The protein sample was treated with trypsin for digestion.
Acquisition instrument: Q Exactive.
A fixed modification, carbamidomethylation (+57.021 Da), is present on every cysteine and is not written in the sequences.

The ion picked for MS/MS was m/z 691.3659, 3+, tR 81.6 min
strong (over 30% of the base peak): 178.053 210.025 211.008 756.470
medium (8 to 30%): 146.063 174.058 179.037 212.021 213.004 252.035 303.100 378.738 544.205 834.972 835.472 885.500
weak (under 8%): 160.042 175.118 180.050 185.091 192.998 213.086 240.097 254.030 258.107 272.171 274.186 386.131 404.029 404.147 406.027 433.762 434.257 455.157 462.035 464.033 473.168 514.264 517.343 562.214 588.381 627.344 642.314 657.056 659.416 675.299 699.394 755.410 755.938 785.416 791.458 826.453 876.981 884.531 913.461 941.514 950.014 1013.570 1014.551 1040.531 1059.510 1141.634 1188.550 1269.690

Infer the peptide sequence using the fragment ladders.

At charge 3+, a precursor m/z of 691.3659 gives a neutral mass of 2071.076 Da.

For the y series, read from the C-terminus and start from water plus a proton (19.018):
y1 175.118: +156.100 = R
y? 517.343: +342.225 = a stretch of undetermined residues
y? 588.381: +71.038 = A
y? 659.416: +71.035 = A
y? 756.470: +97.054 = P
y? 884.531: +128.061 = Q
y? 1013.570: +129.039 = E
y? 1141.634: +128.064 = Q
y? 1269.690: +128.056 = Q
Delta (MH+ - last y): 802.39 = a stretch of undetermined residues

From a start of one proton (1.007), the b ions read from the N-terminal end:
b1 174.058: +173.051 = M with the terminal +42.01
b2 303.100: +129.042 = E
b3 404.147: +101.047 = T
b5 562.214: +158.067 = possibly A + S, or G + T
b6 675.299: +113.085 = L/I
b? 1059.510: +384.211 = a stretch of undetermined residues
b? 1188.550: +129.040 = E

From b 675.299, y 1269.690 and the neutral mass: 128.10 = K

Putting the steps together: [Acetyl]-MET[gap 158.067]LKQQEQPAA[gap 342.225]R. This is not a full sequence. Leu and Ile weigh the same, so both are written L.

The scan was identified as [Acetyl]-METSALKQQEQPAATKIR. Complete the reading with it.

Gap 158.067 -> SA (158.069)
Gap 342.225 -> TKI (342.227)
Whole peptide: calculated 2071.073 Da, measured 2071.076.

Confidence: 99%
Fragment assignments: y1 (175.118); y4 (517.343); y5 (588.381); y6 (659.416); y7 (756.470); y7²⁺ (378.738); y8 (884.531); y9 (1013.570); y10 (1141.634); y11 (1269.690); y12²⁺ (699.394); y13²⁺ (755.938); y14²⁺ (791.458); y15²⁺ (834.972); y16²⁺ (885.500); y17²⁺ (950.014); b1 (174.058); b2 (303.100); b3 (404.147); b5 (562.214); b6 (675.299); b9 (1059.510); b10 (1188.550); y8-H2O²⁺ (433.762); y8-NH3²⁺ (434.257); y15-NH3²⁺ (826.453); y16-NH3²⁺ (876.981); b4-H2O (473.168); b5-H2O (544.205); a1 (146.063); internal QE-H2O (240.097); internal QE (258.107); y15²⁺+i (835.472)